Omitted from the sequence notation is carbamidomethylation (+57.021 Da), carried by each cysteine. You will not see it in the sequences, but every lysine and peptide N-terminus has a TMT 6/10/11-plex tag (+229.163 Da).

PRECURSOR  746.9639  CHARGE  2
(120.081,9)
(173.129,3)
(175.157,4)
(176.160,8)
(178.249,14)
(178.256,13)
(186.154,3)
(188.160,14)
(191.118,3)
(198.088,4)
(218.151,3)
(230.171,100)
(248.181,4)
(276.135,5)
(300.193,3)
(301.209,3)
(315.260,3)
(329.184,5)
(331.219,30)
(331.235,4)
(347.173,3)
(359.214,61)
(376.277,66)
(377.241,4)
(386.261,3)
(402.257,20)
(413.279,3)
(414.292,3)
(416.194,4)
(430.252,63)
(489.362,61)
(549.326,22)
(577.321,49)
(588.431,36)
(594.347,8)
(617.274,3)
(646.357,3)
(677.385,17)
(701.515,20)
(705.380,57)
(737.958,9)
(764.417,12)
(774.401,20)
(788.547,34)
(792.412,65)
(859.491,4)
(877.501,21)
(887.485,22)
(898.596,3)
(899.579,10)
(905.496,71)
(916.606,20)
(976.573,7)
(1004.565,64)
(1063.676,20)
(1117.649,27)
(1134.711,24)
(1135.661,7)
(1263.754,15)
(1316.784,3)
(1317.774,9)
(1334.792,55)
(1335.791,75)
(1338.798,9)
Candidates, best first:
#1 EAFQSLVLK (confidence 99%)
Elemental formula: C64[13C]8H119N13[15N]2O18 | Calculated mass: 1491.9067 Da | Precursor mass error: +4.4 ppm | Share of listed intensity explained: 79% | Backbone bonds with an ion: 8 of 8 | Protein match: Adenylosuccinate lyase (Dhaf_1473, B8FP00) | Organism: Desulfitobacterium hafniense | Measured neutral mass: 1491.913 Da | Stretches of unproven order: none
Peak labels: intact tag = 230.171, b6 = 905.496, y1 = 376.277, b5 = 792.412, b7 = 1004.565, b2 = 430.252, b1 = 359.214, y2 = 489.362, b4 = 705.380, b3 = 577.321, y3 = 588.431, y5 = 788.547, a1 = 331.219, b8 = 1117.649, y8 = 1134.711, a3 = 549.326, b6-H2O = 887.485, a6 = 877.501, y7 = 1063.676, y6 = 916.606, y4 = 701.515, a2 = 402.257, b5-H2O = 774.401, a4 = 677.385, a5 = 764.417, y6-NH3 = 899.579, Imm-F = 120.081, parent-H2O++ = 737.958, a7 = 976.573, int(FQ) = 276.135, int(QSL) = 329.184, int(AFQ) = 347.173, y6-H2O = 898.596, y5-NH3++ = 386.261, int(SLVL) = 413.279, int(SLV) = 300.193

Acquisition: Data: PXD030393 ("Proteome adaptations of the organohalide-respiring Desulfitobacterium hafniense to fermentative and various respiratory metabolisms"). Organism of origin: Desulfitobacterium hafniense DCB-2. Recorded for this sample: strain: DCB-2; material: cells; extract: OFF-Gel peptide fraction; fraction: 04. Enzyme: trypsin. Acquired on Orbitrap Fusion Lumos with HCD.